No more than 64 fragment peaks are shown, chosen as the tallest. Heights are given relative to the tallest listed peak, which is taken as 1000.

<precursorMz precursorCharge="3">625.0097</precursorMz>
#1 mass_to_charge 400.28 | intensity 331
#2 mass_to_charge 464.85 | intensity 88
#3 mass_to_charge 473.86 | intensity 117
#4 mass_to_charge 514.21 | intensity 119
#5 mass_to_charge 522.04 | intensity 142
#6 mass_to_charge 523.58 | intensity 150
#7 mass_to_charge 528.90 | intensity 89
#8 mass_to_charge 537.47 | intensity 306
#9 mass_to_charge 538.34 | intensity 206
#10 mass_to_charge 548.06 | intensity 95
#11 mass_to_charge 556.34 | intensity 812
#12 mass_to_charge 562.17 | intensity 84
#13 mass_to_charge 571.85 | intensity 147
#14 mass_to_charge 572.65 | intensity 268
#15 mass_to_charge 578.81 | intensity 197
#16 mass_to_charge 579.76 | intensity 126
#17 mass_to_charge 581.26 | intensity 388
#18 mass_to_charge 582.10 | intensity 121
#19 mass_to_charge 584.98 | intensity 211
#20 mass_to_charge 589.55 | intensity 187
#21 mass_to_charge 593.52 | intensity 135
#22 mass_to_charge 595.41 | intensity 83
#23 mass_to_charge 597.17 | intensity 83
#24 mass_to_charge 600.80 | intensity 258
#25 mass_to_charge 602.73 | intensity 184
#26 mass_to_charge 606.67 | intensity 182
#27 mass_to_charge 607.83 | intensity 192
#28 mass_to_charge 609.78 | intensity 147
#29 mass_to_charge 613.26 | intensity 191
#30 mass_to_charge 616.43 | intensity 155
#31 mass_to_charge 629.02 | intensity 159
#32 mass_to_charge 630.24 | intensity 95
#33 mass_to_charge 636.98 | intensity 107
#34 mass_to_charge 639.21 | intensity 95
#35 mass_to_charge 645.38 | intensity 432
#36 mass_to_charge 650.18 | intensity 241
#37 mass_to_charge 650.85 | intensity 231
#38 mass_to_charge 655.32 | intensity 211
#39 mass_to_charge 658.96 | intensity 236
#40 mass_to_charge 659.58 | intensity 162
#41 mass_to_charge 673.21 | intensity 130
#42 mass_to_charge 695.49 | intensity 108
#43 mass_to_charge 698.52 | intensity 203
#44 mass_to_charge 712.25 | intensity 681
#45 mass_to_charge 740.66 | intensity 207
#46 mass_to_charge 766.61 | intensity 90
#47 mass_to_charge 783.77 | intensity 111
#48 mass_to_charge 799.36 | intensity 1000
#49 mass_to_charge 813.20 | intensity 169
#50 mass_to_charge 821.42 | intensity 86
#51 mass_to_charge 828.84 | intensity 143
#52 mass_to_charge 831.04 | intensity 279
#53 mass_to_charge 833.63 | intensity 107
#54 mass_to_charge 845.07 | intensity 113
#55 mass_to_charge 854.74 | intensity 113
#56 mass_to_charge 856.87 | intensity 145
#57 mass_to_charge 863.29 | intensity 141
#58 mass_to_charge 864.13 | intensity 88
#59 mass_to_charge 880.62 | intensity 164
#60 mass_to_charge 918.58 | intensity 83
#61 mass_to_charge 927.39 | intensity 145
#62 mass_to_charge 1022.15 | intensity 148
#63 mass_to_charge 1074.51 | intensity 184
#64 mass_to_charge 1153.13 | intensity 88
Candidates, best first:
- VLKEDIDNFSGVAPVAAK 99%
Modified residues: none | Theoretical neutral mass: 1871.9993 Da | Precursor error: +4.3 ppm | Bonds covered: 7 of 17 | Protein's organism: Trichococcus patagoniensis | Neutral mass: 1872.007 Da | Order taken from the database: V1-L2, K3-D7, A13-K18
Fragment ions: y_9++ at 400.28, y_10++ at 473.86, b_9++ at 537.47, y_6 at 556.34, b_10++ at 581.26, b_11++ at 609.78, y_7 at 655.32, b_12++ at 659.58, y_8 at 712.25, y_9 at 799.36, b_7 at 813.20, y_16++ at 831.04, b_8 at 927.39, b_9 at 1074.51

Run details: The sample analysed here came from Trichococcus patagoniensis. Recorded for this sample: strain: DSM 18806T; material: cells; treatment: growth at 30 °C; extract: French press lysate, in-gel tryptic digest; fraction: gel slice a. Enzyme: trypsin. Precursors were fragmented using CID; instrument: LTQ Orbitrap. Fragments were measured at unit resolution, so match them within 0.5 m/z.